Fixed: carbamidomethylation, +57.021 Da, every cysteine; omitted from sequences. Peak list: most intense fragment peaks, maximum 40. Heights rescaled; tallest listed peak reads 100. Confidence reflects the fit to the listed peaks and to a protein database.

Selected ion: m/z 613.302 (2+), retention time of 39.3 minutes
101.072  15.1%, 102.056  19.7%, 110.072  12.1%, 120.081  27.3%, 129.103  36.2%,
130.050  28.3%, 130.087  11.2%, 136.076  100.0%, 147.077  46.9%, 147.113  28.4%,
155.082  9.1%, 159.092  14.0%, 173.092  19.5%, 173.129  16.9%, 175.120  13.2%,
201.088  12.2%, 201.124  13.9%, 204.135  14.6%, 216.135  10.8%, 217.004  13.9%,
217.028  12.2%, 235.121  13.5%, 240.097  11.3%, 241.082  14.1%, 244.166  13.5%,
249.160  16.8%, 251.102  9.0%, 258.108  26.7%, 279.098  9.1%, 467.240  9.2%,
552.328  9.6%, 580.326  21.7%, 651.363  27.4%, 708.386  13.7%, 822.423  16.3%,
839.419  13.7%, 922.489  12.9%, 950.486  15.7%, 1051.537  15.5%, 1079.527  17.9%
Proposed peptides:
#1 RFYLAGNQEQ, 0.99
Chemical formula: C54H80N16O17
Bonds covered: 7 of 9
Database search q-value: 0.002
Observed mass: 1224.589 Da
Residues whose order the peaks leave open: R1-Y3
Ions assigned: y1 at 147.077; b3 at 467.240; b4 at 580.326; b5 at 651.363; b6 at 708.386; b7 at 822.423; b8 at 950.486; b9 at 1079.527; y1-NH3 at 130.050; y2-H2O at 258.108; a4 at 552.328; a8 at 922.489; a9 at 1051.537; Imm-Q at 101.072; Imm-E at 102.056; Imm-F at 120.081; Imm-Y at 136.076

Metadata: Enzyme: trypsin. The fragmentation method was HCD.